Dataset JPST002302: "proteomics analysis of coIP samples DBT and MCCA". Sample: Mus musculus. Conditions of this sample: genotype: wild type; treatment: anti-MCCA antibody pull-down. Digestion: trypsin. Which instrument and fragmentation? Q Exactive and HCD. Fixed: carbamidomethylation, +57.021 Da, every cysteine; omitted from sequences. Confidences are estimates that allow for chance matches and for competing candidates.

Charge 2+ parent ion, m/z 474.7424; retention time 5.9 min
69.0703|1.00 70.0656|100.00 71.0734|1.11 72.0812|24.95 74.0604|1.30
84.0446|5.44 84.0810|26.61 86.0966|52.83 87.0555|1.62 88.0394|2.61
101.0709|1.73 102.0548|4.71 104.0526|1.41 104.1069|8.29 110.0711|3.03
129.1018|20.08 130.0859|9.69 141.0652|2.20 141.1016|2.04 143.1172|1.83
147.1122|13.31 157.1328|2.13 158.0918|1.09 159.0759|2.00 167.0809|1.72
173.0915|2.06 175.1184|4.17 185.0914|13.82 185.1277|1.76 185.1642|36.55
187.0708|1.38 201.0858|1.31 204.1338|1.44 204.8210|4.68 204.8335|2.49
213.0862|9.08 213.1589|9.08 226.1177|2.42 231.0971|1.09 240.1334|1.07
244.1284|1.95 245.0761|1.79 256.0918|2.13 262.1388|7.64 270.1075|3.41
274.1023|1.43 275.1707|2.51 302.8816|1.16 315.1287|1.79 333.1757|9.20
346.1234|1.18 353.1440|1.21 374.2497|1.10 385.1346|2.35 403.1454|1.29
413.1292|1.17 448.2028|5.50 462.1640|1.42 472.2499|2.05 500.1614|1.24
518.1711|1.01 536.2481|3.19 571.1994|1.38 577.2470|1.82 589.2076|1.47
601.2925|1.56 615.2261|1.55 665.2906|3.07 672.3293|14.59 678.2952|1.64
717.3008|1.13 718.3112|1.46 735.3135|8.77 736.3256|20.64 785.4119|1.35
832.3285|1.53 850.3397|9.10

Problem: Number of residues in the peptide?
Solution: Residues: 9.

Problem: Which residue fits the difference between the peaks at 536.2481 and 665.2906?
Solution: The gap comes to 129.0425. The residue that fits is glutamate (E), residue mass 129.0426.

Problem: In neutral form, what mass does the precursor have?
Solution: 947.470 Da, i.e. (m/z − 1.00728) × 2.

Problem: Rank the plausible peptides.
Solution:
* VIAENM[Oxidation]AGK 0.99

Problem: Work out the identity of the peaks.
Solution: imm V at 72.08, imm E-H2O at 84.04, imm K-NH3 at 84.08, imm L/I at 86.10, imm N at 87.06, imm E at 102.05, imm M at 104.05, y1-H2O at 129.10, y1-NH3 at 130.09, y1 at 147.11, a2 at 185.16, y2 at 204.13, b2 at 213.16, y3 at 275.17, int(AEN) at 315.13, int(AENM[Oxidation]) at 462.16, y5-CH4SO at 472.25, y5 at 536.25, y6-CH4SO at 601.29, y6 at 665.29, y7-CH4SO at 672.33, y7-H2O at 718.31, y7 at 736.33, y8-CH4SO at 785.41

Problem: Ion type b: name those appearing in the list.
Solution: b2.

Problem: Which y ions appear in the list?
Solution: y1, y2, y3, y5, y6 and y7.